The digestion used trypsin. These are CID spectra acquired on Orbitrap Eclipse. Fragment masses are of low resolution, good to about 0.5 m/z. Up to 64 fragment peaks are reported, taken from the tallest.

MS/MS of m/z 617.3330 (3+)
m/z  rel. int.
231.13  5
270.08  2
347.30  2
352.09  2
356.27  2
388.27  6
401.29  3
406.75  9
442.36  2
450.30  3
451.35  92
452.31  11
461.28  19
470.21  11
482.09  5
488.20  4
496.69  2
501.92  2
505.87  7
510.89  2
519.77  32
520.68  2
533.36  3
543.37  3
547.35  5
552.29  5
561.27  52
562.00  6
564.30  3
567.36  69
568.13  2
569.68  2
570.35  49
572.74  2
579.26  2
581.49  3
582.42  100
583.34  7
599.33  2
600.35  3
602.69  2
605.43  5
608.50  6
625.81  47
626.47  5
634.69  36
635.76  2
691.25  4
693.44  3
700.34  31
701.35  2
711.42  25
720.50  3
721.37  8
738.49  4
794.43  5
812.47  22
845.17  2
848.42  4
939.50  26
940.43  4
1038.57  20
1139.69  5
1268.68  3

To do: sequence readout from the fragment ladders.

The uncharged mass of the precursor at m/z 617.3330 (3+) is 1848.977 Da.

y series from the C-terminal end, starting value H2O + H+ (19.018):
y1 451.35: +432.33 = K(+304.21)
y2 582.42: +131.07 = M
y3 711.42: +129.00 = E
y4 812.47: +101.05 = T
Whole peptide (MH+) minus the last y ion: 1037.51 = residues not identified by this step

b ions read from the N-terminal end; the starting point is a proton (1.007):
b2 533.36: +532.35 = a gap (could be D + L/I, or E + V, or M + P, or N + N, after taking off the terminal +304.21, in either order)
b4 721.37: +188.01 = a gap (could be G + M, or S + T, in either order)
b ion 939.50: +218.13 = a gap (could be A + F, or A + M(+15.99), or M + S, in either order)
b ion 1038.57: +99.07 = V
b ion 1139.69: +101.12 = T
b ion 1268.68: +128.99 = E
Difference between MH+ less water and the last b ion: 563.29 = a gap (could be K(+304.21) + M, in either order)

Reading, N- to C-terminus: <gap 532.35><gap 188.01><gap 218.13>VTEMK(tmtpro) (unresolved stretches are given as masses).

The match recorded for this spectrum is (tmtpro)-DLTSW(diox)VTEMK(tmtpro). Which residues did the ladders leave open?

532.35: (tmtpro)-DL, 532.318 by calculation
188.01: TS, 188.080 by calculation
218.13: W(diox), 218.069 by calculation
The peptide's calculated mass is 1848.979 Da.

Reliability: 0.90
Assigned peaks: 451.35 [y1]; 582.42 [y2]; 711.42 [y3]; 356.27 [y3²⁺]; 812.47 [y4]; 406.75 [y4²⁺]; 533.36 [b2]; 721.37 [b4]; 939.50 [b5]; 470.21 [b5²⁺]; 1038.57 [b6]; 519.77 [b6²⁺]; 1139.69 [b7]; 570.35 [b7²⁺]; 1268.68 [b8]; 634.69 [b8²⁺]; 700.34 [b9²⁺]; 564.30 [y2-H2O]; 794.43 [y4-H2O]; 461.28 [b5-H2O²⁺]; 561.27 [b7-H2O²⁺]; 625.81 [b8-H2O²⁺]; 452.31 [y1 13C]; 583.34 [y2 13C]; 940.43 [b5 13C]